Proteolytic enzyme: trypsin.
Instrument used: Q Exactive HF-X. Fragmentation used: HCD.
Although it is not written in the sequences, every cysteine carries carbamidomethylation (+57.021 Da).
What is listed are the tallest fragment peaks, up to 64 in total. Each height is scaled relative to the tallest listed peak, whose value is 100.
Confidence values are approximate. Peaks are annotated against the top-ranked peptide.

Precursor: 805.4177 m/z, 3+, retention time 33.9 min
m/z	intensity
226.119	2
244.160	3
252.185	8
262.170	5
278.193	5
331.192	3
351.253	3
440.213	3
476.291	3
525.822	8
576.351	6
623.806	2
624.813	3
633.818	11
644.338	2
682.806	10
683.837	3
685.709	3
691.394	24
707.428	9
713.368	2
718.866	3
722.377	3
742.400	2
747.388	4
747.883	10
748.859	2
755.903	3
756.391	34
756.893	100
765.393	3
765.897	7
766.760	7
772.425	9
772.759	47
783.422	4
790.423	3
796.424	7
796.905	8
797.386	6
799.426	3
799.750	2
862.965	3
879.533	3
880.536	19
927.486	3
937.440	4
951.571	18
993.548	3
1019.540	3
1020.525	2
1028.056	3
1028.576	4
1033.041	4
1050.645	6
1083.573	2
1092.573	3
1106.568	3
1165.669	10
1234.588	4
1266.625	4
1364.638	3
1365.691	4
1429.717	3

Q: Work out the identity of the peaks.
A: 252.185 (y2); 351.253 (y3); 691.394 (y6); 880.536 (y8); 951.571 (y9); 476.291 (y9++); 1050.645 (y10); 525.822 (y10++); 1165.669 (y11); 862.965 (y16++); 927.486 (y17++); 993.548 (y18++); 262.170 (b2); 682.806 (b11++); 1028.056 (y19-H3PO4++); 1092.573 (y20-H3PO4++); 244.160 (b2-H2O); 331.192 (b3-H3PO4); 1266.625 (b11-H3PO4); 633.818 (b11-H3PO4++); 1365.691 (b12-H3PO4); 718.866 (b13-H3PO4++); 747.388 (b14-H3PO4++); 1033.041 (b19-H3PO4++); 1083.573 (b20-H3PO4++); 772.759 (p-H3PO4+++); 799.426 (p-H2O+++); 799.750 (p-NH3+++); 440.213 (internal PNEV)

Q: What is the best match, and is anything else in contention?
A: {"K[Label:2H(4)]ES[Phospho]K[Label:2H(4)]EEETSIDVAGK[Label:2H(4)]PNEVTK[Label:2H(4)]": "98%"}

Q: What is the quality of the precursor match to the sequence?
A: Compared with the calculated m/z (805.4178), the error amounts to -0.2 ppm.